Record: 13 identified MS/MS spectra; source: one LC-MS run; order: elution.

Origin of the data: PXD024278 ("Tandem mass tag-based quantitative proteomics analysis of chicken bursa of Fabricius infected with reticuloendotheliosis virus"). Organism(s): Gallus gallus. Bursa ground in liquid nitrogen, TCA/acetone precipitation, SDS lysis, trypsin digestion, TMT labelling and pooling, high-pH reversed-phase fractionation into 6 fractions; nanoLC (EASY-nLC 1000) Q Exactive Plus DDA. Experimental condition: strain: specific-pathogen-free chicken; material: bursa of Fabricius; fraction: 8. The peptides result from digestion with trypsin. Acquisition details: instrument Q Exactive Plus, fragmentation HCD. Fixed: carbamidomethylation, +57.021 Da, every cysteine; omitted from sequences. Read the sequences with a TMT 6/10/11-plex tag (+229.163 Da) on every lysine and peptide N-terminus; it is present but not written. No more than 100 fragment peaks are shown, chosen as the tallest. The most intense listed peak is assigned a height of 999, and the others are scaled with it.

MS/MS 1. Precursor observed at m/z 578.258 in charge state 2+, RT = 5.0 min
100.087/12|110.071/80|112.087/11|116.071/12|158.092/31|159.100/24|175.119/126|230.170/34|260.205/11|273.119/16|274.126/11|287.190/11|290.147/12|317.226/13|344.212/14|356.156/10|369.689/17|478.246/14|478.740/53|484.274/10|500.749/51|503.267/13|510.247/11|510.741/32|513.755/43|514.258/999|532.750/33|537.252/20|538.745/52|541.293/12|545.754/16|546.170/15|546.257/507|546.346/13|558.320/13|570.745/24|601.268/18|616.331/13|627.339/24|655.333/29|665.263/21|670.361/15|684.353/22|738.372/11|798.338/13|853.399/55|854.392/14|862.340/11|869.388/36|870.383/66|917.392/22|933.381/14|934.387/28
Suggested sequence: GGM[+15.9949]GGNM[+15.9949]DR
Match probability: 90%
Elemental formula: C40[13C]4H75N14[15N]O17S2; Bond coverage: 5 of 8; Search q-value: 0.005; Neutral mass: 1154.501 Da
Fragment assignments:
* 175.119 = y1
* 290.147 = y2
* 665.263 = y6
* 287.190 = b1
* 344.212 = b2
* 158.092 = y1-NH3
* 273.119 = y2-NH3
* 601.268 = y6-CH4SO
* 541.293 = b5-CH4SO
* 655.333 = b6-CH4SO
* 917.392 = b8-CH4SO
* 546.257 = p-CH4SO++
* 112.087 = imm. R-NH3
* 230.170 = cleaved tag

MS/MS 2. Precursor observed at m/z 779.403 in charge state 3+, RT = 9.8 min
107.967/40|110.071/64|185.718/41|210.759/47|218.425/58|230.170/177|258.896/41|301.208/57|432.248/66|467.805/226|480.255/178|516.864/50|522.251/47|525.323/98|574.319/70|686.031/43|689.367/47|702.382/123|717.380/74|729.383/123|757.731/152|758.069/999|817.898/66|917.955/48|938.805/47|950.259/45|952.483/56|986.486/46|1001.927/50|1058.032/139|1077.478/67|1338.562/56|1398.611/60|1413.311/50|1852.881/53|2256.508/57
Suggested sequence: AMAAQHGM[+15.9949]EDDGSGKK
Match probability: 90%
Elemental formula: C88[13C]12H165N24[15N]3O32S2; Bond coverage: 7 of 15; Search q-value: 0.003; Neutral mass: 2335.187 Da
Fragment assignments:
* 467.805 = y5++
* 525.323 = y6++
* 301.208 = b1
* 432.248 = b2
* 574.319 = b4
* 702.382 = b5
* 522.251 = b8++
* 758.069 = p-CH4SO+++
* 110.071 = imm. H
* 230.170 = cleaved tag

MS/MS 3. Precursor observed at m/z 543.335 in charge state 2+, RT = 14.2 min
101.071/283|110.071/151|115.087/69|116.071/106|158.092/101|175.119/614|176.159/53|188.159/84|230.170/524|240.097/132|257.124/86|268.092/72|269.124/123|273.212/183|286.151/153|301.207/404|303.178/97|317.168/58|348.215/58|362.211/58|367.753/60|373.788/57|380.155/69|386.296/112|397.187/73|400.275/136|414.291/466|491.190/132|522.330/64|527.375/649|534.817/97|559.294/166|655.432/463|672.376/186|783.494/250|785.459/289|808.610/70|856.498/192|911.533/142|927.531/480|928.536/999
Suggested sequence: ALLQQQR
Match probability: 99%
Elemental formula: C44[13C]4H85N14[15N]O13; Bond coverage: 6 of 6; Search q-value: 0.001; Neutral mass: 1084.655 Da
Fragment assignments:
* 175.119 = y1
* 303.178 = y2
* 559.294 = y4
* 672.376 = y5
* 785.459 = y6
* 301.207 = b1
* 414.291 = b2
* 527.375 = b3
* 655.432 = b4
* 783.494 = b5
* 158.092 = y1-NH3
* 286.151 = y2-NH3
* 273.212 = a1
* 386.296 = a2
* 534.817 = p-NH3++
* 257.124 = int. QQ
* 101.071 = imm. Q
* 230.170 = cleaved tag

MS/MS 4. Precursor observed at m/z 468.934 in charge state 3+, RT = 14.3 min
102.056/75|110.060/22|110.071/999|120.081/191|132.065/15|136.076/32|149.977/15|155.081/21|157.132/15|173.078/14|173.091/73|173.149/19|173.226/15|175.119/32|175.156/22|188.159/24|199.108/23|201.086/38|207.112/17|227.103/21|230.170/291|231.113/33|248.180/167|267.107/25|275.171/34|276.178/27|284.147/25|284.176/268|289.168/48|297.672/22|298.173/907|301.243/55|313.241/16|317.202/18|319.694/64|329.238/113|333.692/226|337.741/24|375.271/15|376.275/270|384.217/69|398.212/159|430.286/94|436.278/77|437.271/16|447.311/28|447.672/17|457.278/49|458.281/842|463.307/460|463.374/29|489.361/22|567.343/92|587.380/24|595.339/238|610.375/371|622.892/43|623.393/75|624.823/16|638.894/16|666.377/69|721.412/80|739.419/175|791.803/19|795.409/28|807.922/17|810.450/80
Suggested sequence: VEHAEFSK
Match probability: 99%
Elemental formula: C58[13C]8H103N13[15N]2O18; Bond coverage: 7 of 7; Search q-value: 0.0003; Neutral mass: 1403.780 Da
Fragment assignments:
* 376.275 = y1
* 463.307 = y2
* 610.375 = y3
* 739.419 = y4
* 810.450 = y5
* 329.238 = b1
* 458.281 = b2
* 595.339 = b3
* 298.173 = b3++
* 666.377 = b4
* 333.692 = b4++
* 398.212 = b5++
* 721.412 = y4-H2O
* 289.168 = b3-H2O++
* 301.243 = a1
* 430.286 = a2
* 567.343 = a3
* 173.091 = int. AE-CO
* 201.086 = int. AE
* 267.107 = int. EH
* 102.056 = imm. E
* 110.071 = imm. H
* 120.081 = imm. F
* 230.170 = cleaved tag

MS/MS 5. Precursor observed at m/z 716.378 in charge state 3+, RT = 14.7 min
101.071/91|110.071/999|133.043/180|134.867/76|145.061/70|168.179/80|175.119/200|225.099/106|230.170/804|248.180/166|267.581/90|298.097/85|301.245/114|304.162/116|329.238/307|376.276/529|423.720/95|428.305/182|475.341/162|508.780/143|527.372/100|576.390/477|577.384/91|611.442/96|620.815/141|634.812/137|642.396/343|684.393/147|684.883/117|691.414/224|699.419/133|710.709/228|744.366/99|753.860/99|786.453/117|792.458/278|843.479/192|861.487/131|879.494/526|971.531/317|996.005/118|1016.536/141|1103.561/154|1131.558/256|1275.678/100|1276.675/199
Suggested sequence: VVVDGSGQCHSTDTVK
Match probability: 99%
Elemental formula: C84[13C]8H153N23[15N]2O31S; Bond coverage: 15 of 15; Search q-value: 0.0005; Neutral mass: 2146.112 Da
Fragment assignments:
* 376.276 = y1
* 475.341 = y2
* 576.390 = y3
* 691.414 = y4
* 792.458 = y5
* 879.494 = y6
* 508.780 = y7++
* 329.238 = b1
* 428.305 = b2
* 527.372 = b3
* 642.396 = b4
* 699.419 = b5
* 786.453 = b6
* 843.479 = b7
* 971.531 = b8
* 1131.558 = b9
* 634.812 = b10++
* 861.487 = y6-H2O
* 301.245 = a1
* 1103.561 = a9
* 145.061 = int. GS
* 225.099 = int. HS
* 298.097 = int. CH
* 101.071 = imm. Q
* 110.071 = imm. H
* 133.043 = imm. C(cam)
* 230.170 = cleaved tag

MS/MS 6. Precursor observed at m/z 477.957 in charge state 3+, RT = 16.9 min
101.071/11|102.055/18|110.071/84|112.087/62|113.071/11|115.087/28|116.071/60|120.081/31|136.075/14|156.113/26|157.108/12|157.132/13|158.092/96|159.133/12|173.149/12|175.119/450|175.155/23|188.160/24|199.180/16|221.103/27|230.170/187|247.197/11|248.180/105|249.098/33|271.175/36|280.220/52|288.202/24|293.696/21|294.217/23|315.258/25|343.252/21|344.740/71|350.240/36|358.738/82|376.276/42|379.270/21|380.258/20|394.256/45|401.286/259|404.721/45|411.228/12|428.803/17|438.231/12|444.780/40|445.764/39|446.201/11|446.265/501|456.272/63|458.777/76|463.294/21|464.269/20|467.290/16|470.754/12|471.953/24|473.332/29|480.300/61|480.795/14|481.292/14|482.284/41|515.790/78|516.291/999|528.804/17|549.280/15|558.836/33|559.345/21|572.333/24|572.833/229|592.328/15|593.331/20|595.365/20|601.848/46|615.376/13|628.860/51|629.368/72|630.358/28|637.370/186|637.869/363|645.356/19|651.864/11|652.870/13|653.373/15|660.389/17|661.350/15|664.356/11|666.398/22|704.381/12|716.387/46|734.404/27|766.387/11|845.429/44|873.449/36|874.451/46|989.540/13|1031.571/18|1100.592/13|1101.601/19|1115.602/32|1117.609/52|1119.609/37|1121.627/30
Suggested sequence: KEAEDLLR
Match probability: 99%
Elemental formula: C57[13C]8H112N14[15N]2O19; Bond coverage: 7 of 7; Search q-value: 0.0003; Neutral mass: 1430.849 Da
Fragment assignments:
* 175.119 = y1
* 288.202 = y2
* 401.286 = y3
* 645.356 = y5
* 716.387 = y6
* 845.429 = y7
* 294.217 = b1++
* 358.738 = b2++
* 394.256 = b3++
* 458.777 = b4++
* 1031.571 = b5
* 516.291 = b5++
* 572.833 = b6++
* 157.108 = y1-H2O
* 158.092 = y1-NH3
* 271.175 = y2-NH3
* 471.953 = p-H2O+++
* 102.055 = imm. E
* 112.087 = imm. R-NH3
* 230.170 = cleaved tag

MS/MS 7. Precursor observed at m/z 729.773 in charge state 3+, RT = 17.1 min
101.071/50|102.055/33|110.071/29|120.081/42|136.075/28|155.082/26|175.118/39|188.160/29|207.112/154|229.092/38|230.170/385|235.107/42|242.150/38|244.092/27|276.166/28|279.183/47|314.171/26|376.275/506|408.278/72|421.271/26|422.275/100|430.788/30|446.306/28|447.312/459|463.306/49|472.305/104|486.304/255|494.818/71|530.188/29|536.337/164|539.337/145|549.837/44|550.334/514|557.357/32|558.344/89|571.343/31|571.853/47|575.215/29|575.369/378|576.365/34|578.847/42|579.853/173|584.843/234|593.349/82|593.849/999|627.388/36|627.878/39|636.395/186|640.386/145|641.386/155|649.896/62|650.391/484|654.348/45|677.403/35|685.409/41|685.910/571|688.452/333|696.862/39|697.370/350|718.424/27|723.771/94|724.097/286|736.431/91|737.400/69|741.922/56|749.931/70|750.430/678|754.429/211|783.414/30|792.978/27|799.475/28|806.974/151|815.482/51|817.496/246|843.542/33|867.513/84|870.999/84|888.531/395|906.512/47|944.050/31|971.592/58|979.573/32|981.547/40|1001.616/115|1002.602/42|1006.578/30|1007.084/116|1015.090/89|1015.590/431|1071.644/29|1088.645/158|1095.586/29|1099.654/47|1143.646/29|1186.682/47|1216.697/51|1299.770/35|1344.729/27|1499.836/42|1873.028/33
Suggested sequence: AKGQQQSIAELQAK
Match probability: 99%
Elemental formula: C87[13C]12H170N23[15N]3O28; Bond coverage: 11 of 13; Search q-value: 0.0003; Neutral mass: 2186.297 Da
Fragment assignments:
* 376.275 = y1
* 447.312 = y2
* 575.369 = y3
* 688.452 = y4
* 817.496 = y5
* 888.531 = y6
* 1001.616 = y7
* 1088.645 = y8
* 1216.697 = y9
* 944.050 = y13++
* 843.542 = b4
* 422.275 = b4++
* 971.592 = b5
* 486.304 = b5++
* 1099.654 = b6
* 550.334 = b6++
* 1186.682 = b7
* 593.849 = b7++
* 1299.770 = b8
* 650.391 = b8++
* 685.910 = b9++
* 750.430 = b10++
* 806.974 = b11++
* 870.999 = b12++
* 906.512 = b13++
* 557.357 = y3-H2O
* 558.344 = y3-NH3
* 584.843 = b7-H2O++
* 641.386 = b8-H2O++
* 741.922 = b10-NH3++
* 723.771 = p-H2O+++
* 724.097 = p-NH3+++
* 242.150 = int. LQ
* 314.171 = int. IAE
* 101.071 = imm. Q
* 102.055 = imm. E
* 230.170 = cleaved tag

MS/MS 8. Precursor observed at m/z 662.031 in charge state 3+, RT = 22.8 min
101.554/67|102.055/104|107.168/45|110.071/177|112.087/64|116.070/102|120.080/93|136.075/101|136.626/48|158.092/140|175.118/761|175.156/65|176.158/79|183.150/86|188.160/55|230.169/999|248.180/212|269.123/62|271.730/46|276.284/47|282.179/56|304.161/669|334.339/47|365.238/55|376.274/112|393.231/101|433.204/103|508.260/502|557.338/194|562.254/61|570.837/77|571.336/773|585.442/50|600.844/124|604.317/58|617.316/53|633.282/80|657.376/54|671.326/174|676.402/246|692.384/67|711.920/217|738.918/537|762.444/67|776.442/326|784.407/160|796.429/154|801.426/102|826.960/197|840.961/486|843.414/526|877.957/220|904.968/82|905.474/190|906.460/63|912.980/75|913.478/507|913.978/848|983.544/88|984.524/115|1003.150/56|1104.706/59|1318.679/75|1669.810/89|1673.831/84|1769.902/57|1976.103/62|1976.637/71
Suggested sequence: YDYLKPIAEEER
Match probability: 99%
Elemental formula: C85[13C]8H144N18[15N]2O27; Bond coverage: 10 of 11; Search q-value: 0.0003; Neutral mass: 1983.071 Da
Fragment assignments:
* 175.118 = y1
* 304.161 = y2
* 433.204 = y3
* 562.254 = y4
* 633.282 = y5
* 843.414 = y7
* 600.844 = y8++
* 657.376 = y9++
* 738.918 = y10++
* 796.429 = y11++
* 393.231 = b1
* 508.260 = b2
* 671.326 = b3
* 784.407 = b4
* 571.336 = b5++
* 676.402 = b7++
* 711.920 = b8++
* 776.442 = b9++
* 840.961 = b10++
* 905.474 = b11++
* 158.092 = y1-NH3
* 365.238 = a1
* 282.179 = int. PIA
* 102.055 = imm. E
* 112.087 = imm. R-NH3
* 136.075 = imm. Y
* 230.169 = cleaved tag

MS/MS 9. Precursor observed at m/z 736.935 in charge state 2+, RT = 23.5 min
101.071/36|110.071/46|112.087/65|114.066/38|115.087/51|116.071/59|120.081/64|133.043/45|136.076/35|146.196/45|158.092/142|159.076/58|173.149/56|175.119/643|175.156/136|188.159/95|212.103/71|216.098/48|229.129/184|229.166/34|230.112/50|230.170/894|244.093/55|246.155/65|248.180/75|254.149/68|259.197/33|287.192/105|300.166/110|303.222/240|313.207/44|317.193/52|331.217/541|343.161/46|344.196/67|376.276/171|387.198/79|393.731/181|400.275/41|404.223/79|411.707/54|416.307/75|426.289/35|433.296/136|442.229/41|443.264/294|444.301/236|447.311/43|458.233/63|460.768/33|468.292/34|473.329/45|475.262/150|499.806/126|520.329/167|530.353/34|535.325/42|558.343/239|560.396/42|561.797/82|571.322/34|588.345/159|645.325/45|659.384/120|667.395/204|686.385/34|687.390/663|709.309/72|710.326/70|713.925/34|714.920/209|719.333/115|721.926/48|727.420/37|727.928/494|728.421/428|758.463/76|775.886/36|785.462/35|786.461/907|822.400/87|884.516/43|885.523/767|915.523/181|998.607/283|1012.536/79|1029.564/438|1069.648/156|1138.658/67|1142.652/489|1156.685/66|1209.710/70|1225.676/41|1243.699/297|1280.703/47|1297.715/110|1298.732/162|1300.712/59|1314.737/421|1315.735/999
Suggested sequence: TLNEVVIASAAR
Match probability: 99%
Elemental formula: C61[13C]4H114N17[15N]O20; Bond coverage: 11 of 11; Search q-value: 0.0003; Neutral mass: 1471.855 Da
Fragment assignments:
* 175.119 = y1
* 246.155 = y2
* 317.193 = y3
* 404.223 = y4
* 475.262 = y5
* 588.345 = y6
* 915.523 = y9
* 1029.564 = y10
* 1142.652 = y11
* 331.217 = b1
* 444.301 = b2
* 558.343 = b3
* 687.390 = b4
* 786.461 = b5
* 885.523 = b6
* 998.607 = b7
* 1069.648 = b8
* 1156.685 = b9
* 158.092 = y1-NH3
* 229.129 = y2-NH3
* 300.166 = y3-NH3
* 387.198 = y4-NH3
* 458.233 = y5-NH3
* 571.322 = y6-NH3
* 1012.536 = y10-NH3
* 426.289 = b2-H2O
* 1138.658 = b9-H2O
* 1209.710 = b10-H2O
* 303.222 = a1
* 416.307 = a2
* 530.353 = a3
* 758.463 = a5
* 727.928 = p-H2O++
* 728.421 = p-NH3++
* 159.076 = int. AS
* 212.103 = int. ASA-H2O
* 216.098 = int. NE-CO
* 230.112 = int. ASA
* 244.093 = int. NE
* 343.161 = int. NEV
* 442.229 = int. NEVV
* 112.087 = imm. R-NH3
* 230.170 = cleaved tag

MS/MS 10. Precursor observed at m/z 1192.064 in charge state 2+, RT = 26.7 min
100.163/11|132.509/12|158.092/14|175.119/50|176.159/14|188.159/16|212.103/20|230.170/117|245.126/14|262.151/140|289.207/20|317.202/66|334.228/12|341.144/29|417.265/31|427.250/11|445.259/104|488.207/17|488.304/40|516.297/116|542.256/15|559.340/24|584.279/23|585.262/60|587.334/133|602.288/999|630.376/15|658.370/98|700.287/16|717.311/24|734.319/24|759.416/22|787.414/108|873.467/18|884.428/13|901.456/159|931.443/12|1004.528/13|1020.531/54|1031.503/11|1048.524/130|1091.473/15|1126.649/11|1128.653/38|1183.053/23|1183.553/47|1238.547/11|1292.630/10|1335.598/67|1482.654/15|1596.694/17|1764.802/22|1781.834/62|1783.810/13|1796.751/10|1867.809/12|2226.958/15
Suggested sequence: SQAAAENFPFCTIDPNESR
Match probability: 99%
Elemental formula: C99[13C]4H156N27[15N]O35S; Bond coverage: 15 of 18; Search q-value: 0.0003; Neutral mass: 2382.113 Da
Fragment assignments:
* 175.119 = y1
* 262.151 = y2
* 602.288 = y5
* 717.311 = y6
* 931.443 = y8
* 1091.473 = y9
* 1238.547 = y10
* 1335.598 = y11
* 1482.654 = y12
* 1596.694 = y13
* 1867.809 = y16
* 317.202 = b1
* 445.259 = b2
* 516.297 = b3
* 587.334 = b4
* 658.370 = b5
* 787.414 = b6
* 901.456 = b7
* 1048.524 = b8
* 1781.834 = b14
* 158.092 = y1-NH3
* 245.126 = y2-NH3
* 488.207 = y4-NH3
* 584.279 = y5-H2O
* 585.262 = y5-NH3
* 700.287 = y6-NH3
* 427.250 = b2-H2O
* 884.428 = b7-NH3
* 1031.503 = b8-NH3
* 1764.802 = b14-NH3
* 289.207 = a1
* 417.265 = a2
* 488.304 = a3
* 559.340 = a4
* 630.376 = a5
* 759.416 = a6
* 873.467 = a7
* 1020.531 = a8
* 1183.053 = p-H2O++
* 1183.553 = p-NH3++
* 212.103 = int. PN
* 341.144 = int. PNE
* 734.319 = int. PFCTID
* 230.170 = cleaved tag

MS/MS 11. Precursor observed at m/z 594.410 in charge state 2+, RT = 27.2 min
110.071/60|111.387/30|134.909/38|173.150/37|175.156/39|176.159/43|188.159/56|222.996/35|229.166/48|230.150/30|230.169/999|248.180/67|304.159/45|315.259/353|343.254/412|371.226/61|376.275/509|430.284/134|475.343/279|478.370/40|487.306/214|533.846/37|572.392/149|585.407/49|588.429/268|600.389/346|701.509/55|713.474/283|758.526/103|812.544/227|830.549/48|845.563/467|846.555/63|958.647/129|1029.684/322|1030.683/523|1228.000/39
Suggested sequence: ISGILVK
Match probability: 99%
Elemental formula: C50[13C]8H104N10[15N]2O13; Bond coverage: 6 of 6; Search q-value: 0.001; Neutral mass: 1186.805 Da
Fragment assignments:
* 376.275 = y1
* 475.343 = y2
* 588.429 = y3
* 701.509 = y4
* 758.526 = y5
* 845.563 = y6
* 343.254 = b1
* 430.284 = b2
* 487.306 = b3
* 600.389 = b4
* 713.474 = b5
* 812.544 = b6
* 315.259 = a1
* 572.392 = a4
* 585.407 = p-H2O++
* 371.226 = int. SGIL
* 230.169 = cleaved tag

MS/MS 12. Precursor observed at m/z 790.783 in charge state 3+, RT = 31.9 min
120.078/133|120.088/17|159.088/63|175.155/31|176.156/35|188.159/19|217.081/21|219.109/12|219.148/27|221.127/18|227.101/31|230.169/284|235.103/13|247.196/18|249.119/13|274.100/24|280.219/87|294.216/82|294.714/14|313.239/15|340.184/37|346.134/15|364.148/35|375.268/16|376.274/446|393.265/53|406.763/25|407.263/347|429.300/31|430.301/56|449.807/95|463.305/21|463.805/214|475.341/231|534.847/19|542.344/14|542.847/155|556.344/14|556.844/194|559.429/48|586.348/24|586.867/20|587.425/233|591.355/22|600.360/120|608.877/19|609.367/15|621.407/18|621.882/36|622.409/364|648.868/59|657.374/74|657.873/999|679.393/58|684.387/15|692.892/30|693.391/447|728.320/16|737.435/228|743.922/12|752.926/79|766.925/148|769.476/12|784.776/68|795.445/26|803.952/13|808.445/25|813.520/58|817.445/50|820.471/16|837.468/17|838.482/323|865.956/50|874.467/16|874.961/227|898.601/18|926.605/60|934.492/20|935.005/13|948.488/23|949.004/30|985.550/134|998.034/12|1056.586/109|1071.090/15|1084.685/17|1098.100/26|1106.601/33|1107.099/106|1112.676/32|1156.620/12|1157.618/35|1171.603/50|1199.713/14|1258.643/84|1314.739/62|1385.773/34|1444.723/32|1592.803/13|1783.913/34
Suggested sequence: KPELWSDAFTDFVK
Match probability: 99%
Elemental formula: C104[13C]12H175N20[15N]3O29; Bond coverage: 12 of 13; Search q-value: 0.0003; Neutral mass: 2369.327 Da
Fragment assignments:
* 376.274 = y1
* 475.341 = y2
* 622.409 = y3
* 737.435 = y4
* 838.482 = y5
* 985.550 = y6
* 1056.586 = y7
* 1171.603 = y8
* 1258.643 = y9
* 1444.723 = y10
* 1783.913 = y13
* 587.425 = b1
* 294.216 = b1++
* 813.520 = b3
* 407.263 = b3++
* 926.605 = b4
* 463.805 = b4++
* 1112.676 = b5
* 556.844 = b5++
* 1199.713 = b6
* 600.360 = b6++
* 1314.739 = b7
* 657.873 = b7++
* 1385.773 = b8
* 693.391 = b8++
* 766.925 = b9++
* 817.445 = b10++
* 874.961 = b11++
* 948.488 = b12++
* 998.034 = b13++
* 820.471 = y5-H2O
* 591.355 = b6-H2O++
* 648.868 = b7-H2O++
* 684.387 = b8-H2O++
* 808.445 = b10-H2O++
* 865.956 = b11-H2O++
* 559.429 = a1
* 1084.685 = a5
* 784.776 = p-H2O+++
* 217.081 = int. TD
* 227.101 = int. PE
* 274.100 = int. SDA
* 340.184 = int. PEL
* 364.148 = int. FTD
* 728.320 = int. PELWSD
* 120.078 = imm. F
* 159.088 = imm. W
* 230.169 = cleaved tag

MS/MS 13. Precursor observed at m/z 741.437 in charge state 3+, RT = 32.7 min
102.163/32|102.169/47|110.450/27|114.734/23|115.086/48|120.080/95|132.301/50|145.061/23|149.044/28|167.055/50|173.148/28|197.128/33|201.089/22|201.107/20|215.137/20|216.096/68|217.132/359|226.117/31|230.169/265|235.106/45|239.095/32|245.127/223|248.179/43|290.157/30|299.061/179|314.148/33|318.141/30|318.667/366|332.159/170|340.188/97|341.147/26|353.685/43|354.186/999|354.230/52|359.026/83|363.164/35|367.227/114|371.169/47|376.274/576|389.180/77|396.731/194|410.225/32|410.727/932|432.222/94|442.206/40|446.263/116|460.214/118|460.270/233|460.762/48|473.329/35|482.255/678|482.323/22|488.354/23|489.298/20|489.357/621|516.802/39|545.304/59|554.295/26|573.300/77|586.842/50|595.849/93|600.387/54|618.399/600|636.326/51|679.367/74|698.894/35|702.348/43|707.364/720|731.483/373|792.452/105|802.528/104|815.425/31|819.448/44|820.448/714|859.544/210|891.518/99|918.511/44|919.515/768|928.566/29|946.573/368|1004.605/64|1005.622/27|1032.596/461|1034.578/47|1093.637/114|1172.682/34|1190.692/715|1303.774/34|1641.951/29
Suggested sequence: HDPGALVIPFSGALELK
Match probability: 99%
Elemental formula: C98[13C]8H170N22[15N]2O27; Bond coverage: 15 of 16; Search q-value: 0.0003; Neutral mass: 2221.289 Da
Fragment assignments:
* 376.274 = y1
* 489.357 = y2
* 618.399 = y3
* 731.483 = y4
* 859.544 = y6
* 946.573 = y7
* 1093.637 = y8
* 1190.692 = y9
* 595.849 = y9++
* 1303.774 = y10
* 367.227 = b1
* 482.255 = b2
* 290.157 = b3++
* 636.326 = b4
* 318.667 = b4++
* 707.364 = b5
* 354.186 = b5++
* 820.448 = b6
* 410.727 = b6++
* 919.515 = b7
* 1032.596 = b8
* 516.802 = b8++
* 600.387 = y3-H2O
* 928.566 = y7-H2O
* 1172.682 = y9-H2O
* 586.842 = y9-H2O++
* 679.367 = a5
* 792.452 = a6
* 891.518 = a7
* 1004.605 = a8
* 145.061 = int. SG
* 216.096 = int. SGA
* 217.132 = int. PF-CO
* 226.117 = int. PGA
* 235.106 = int. FS
* 245.127 = int. PF
* 314.148 = int. PFS-H2O
* 332.159 = int. PFS
* 341.147 = int. DPGA
* 363.164 = int. FSGA
* 389.180 = int. PFSG
* 460.214 = int. PFSGA
* 573.300 = int. PFSGAL
* 120.080 = imm. F
* 230.169 = cleaved tag